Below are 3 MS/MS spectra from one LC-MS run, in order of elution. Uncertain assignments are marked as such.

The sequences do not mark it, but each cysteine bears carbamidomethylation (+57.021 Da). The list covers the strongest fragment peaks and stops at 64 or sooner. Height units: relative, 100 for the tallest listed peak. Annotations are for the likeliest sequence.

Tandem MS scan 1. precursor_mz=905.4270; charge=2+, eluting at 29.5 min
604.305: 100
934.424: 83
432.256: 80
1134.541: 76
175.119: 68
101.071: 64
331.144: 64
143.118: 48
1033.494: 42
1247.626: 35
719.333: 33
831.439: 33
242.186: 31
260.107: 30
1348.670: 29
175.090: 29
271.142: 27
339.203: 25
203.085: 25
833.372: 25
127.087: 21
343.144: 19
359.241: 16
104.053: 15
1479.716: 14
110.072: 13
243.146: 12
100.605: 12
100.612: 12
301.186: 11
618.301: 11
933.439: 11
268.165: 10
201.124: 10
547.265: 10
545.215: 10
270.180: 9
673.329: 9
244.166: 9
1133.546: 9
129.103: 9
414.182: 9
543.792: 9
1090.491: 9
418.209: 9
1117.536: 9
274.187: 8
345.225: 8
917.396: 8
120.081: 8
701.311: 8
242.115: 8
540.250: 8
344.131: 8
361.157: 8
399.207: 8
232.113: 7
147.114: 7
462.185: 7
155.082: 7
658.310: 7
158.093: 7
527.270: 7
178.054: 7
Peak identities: 175.119 = y1; 274.187 = y2; 345.225 = y3; 432.256 = y4; 604.305 = y6; 719.333 = y7; 833.372 = y8; 934.424 = y9; 1033.494 = y10; 1134.541 = y11; 1247.626 = y12; 1348.670 = y13; 1479.716 = y14; 203.085 = b2; 331.144 = b3; 462.185 = b4; 158.093 = y1-NH3; 917.396 = y9-NH3; 658.310 = b6-H2O; 175.090 = a2; 201.124 = int TV; 232.113 = int MQ-CO; 260.107 = int MQ; 343.144 = int QMT-H2O; 361.157 = int QMT; 101.071 = immonium Q; 104.053 = immonium M
Best match: AMQMTLTVTNN[Deamidated]GDSAVR
How sure: 99%
Mods: deamidation on N11
Calculated mass: 1808.8397 Da
Precursor error: -0.1 ppm
Explained intensity: 65%
Bonds covered: 14 of 16
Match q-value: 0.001
Order taken from the database: A1-M2, G12-D13

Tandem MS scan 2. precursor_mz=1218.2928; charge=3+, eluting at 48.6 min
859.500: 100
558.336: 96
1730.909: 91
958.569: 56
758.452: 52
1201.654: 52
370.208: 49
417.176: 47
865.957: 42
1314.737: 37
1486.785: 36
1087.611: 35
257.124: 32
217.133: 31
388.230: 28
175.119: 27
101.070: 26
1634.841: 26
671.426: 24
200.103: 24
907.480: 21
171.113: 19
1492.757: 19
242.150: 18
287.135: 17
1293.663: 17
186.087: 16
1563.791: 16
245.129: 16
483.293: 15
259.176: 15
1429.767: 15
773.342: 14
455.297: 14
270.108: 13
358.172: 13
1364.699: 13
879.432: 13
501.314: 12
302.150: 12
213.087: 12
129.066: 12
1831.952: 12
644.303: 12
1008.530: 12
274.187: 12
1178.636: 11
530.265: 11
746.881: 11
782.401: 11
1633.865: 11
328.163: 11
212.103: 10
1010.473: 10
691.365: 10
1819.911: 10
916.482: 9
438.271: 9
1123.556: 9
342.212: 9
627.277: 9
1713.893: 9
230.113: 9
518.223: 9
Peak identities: 175.119 = y1; 274.187 = y2; 388.230 = y3; 501.314 = y4; 558.336 = y5; 671.426 = y6; 758.452 = y7; 859.500 = y8; 958.569 = y9; 1087.611 = y10; 1201.654 = y11; 1314.737 = y12; 1429.767 = y13; 1486.785 = y14; 1633.865 = y15; 1730.909 = y16; 865.957 = y16++; 1831.952 = y17; 916.482 = y17++; 171.113 = b2; 242.150 = b3; 370.208 = b4; 483.293 = b5; 907.480 = b9; 1008.530 = b10; 1178.636 = b12; 1293.663 = b13; 1364.699 = b14; 1492.757 = b15; 746.881 = b15++; 1563.791 = b16; 782.401 = b16++; 1634.841 = b17; 1819.911 = b19; 1713.893 = y16-NH3; 342.212 = a4; 455.297 = a5; 129.066 = int GA; 186.087 = int GQ; 200.103 = int AQ; 212.103 = int QT-H2O; 217.133 = int PF-CO; 230.113 = int QT; 245.129 = int PF; 257.124 = int GAQ; 287.135 = int GQT; 302.150 = int PFG; 328.163 = int QAAG; 358.172 = int AGQT; 417.176 = int PFGD; 530.265 = int PFGDL; 644.303 = int PFGDLN; 101.070 = immonium Q
Best match: LGAQIMGVHTGLDAQAAGQTPFGDLNEVTSLGLNVR with an M+2 precursor
How sure: 99%
Mods: none
Calculated mass: 3649.8522 Da
Explained intensity: 92%
Bonds covered: 29 of 35
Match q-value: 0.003
Order taken from the database: L1-G2, M6-H9, G11-L12, G18-Q19

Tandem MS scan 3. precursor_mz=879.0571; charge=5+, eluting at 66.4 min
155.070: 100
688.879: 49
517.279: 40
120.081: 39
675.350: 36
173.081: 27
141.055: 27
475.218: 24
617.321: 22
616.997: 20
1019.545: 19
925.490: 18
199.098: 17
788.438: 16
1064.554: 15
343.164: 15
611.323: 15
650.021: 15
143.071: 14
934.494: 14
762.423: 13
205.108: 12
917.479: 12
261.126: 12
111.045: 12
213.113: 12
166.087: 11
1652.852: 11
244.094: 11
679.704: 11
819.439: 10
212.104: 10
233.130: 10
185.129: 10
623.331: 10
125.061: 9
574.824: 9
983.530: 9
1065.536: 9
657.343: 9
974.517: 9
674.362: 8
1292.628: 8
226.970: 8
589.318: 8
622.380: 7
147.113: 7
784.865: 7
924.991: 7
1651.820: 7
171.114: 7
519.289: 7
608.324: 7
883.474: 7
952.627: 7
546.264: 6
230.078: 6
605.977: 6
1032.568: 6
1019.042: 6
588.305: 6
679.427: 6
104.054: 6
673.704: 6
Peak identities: 147.113 = y1; 517.279 = y4; 675.350 = y6; 788.438 = y7; 917.479 = y8; 1064.554 = y9; 589.318 = y10++; 1651.820 = y14; 679.427 = b6; 657.343 = y6-H2O; 475.218 = int PYVD; 588.305 = int PYVDI; 104.054 = immonium M; 120.081 = immonium F
Best match: ARPLIQMALDSLDFNQTVELADKVAPYVDIFEIGTPCIK
How sure: 60%

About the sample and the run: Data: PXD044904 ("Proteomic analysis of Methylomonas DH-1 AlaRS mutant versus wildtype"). The origin of the sample is Methylomonas sp. Conditions of this sample: strain: DH-1; material: cells; medium: nitrate mineral salts medium with 20% methane. Cleaved with trypsin. Instrument and fragmentation method: Q Exactive Plus, HCD.